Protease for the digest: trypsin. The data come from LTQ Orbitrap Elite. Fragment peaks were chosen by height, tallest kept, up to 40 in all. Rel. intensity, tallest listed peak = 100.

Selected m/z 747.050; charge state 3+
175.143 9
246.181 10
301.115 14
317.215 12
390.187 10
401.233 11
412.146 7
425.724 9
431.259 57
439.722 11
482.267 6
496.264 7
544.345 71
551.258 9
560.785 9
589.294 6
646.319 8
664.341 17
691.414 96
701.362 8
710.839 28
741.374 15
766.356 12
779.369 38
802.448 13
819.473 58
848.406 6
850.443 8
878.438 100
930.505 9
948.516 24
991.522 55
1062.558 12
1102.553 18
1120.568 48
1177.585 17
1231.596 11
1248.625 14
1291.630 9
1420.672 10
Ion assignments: {"y3 +LGK": 317.22, "y7": 819.47, "y9 +GD": 991.52, "y9^2": 496.26, "b7": 779.37, "b7^2": 390.19, "b8 +V": 878.44, "b8^2": 439.72, "b11 +QEL": 1248.63, "b13 +GD": 1420.67, "b13^2": 710.84, "y7-17": 802.45, "b11-17": 1231.60, "a8": 850.44, "prec-17^3": 741.37}
Interpretation: NKDGHINVQELGDVM(+15.99)KQLGK
P(correct): 0.85
Not ruled out: NKDGHINVQLEGDVM(+15.99)KQLGK (confidence 0.05)
Monoisotopic mass: 2238.1427 Da; Matched intensity: 44%; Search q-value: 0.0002; Order not shown by the fragments: N1-N7, Q9-L11, G12-D13, V14-Q17, L18-K20